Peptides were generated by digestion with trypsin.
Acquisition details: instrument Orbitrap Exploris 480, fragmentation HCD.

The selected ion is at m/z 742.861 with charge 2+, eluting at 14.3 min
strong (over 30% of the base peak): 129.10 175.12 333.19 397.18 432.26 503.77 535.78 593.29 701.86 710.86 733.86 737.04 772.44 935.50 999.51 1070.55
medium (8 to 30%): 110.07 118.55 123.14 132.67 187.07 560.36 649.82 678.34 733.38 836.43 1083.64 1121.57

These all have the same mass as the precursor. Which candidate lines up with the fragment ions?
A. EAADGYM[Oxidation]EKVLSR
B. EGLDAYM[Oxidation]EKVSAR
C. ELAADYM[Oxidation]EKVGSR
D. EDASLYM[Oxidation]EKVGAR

Selected: B, EGLDAYM[Oxidation]EKVSAR. The number of matched b and y ions is 2 for A, 12 for B, 2 for C and 2 for D.

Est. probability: 99%
Peak identities:
175.12	y1
333.19	y3
432.26	y4
560.36	y5
836.43	y7
999.51	y8
1070.55	y9
535.78	y9++
593.29	y10++
649.82	y11++
678.34	y12++
187.07	b2
772.44	y7-CH4SO
935.50	y8-CH4SO
1121.57	y10-CH4SO
397.18	b4-H2O
733.86	prec-H2O++